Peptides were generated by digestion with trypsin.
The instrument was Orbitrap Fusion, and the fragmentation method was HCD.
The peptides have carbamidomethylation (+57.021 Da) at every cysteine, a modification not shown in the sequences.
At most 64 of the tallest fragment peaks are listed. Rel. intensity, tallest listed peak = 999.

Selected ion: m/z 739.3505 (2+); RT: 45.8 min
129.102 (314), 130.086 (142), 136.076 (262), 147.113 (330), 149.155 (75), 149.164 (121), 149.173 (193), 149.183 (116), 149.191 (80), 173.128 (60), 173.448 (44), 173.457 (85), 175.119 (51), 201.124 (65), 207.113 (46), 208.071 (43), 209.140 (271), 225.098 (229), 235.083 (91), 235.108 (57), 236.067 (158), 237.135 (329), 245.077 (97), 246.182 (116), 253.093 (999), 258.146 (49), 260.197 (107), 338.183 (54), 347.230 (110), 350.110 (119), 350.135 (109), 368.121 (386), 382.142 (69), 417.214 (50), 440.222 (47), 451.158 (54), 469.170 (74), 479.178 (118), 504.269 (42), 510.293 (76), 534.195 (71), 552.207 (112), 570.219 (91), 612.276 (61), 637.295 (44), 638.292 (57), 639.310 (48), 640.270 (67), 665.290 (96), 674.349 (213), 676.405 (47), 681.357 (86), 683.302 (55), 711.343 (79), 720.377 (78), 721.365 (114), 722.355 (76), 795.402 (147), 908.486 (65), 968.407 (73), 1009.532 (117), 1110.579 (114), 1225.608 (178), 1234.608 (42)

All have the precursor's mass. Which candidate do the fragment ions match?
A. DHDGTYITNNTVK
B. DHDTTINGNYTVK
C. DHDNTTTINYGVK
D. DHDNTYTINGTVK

B - DHDTTINGNYTVK. b and y ions with a match: 7 for A, 16 for B, 6 for C and 7 for D.

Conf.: confident, 99%
Ions assigned:
* 129.102 = y1-H2O
* 130.086 = y1-NH3
* 136.076 = imm Y
* 147.113 = y1
* 173.128 = internal TV-CO
* 201.124 = internal TV
* 225.098 = a2
* 235.083 = b2-H2O
* 246.182 = y2
* 253.093 = b2
* 347.230 = y3
* 350.110 = b3-H2O
* 368.121 = b3
* 451.158 = b4-H2O
* 469.170 = b4
* 510.293 = y4
* 552.207 = b5-H2O
* 570.219 = b5
* 665.290 = b6-H2O
* 681.357 = y6
* 683.302 = b6
* 795.402 = y7
* 908.486 = y8
* 968.407 = b9
* 1009.532 = y9
* 1110.579 = y10
* 1225.608 = y11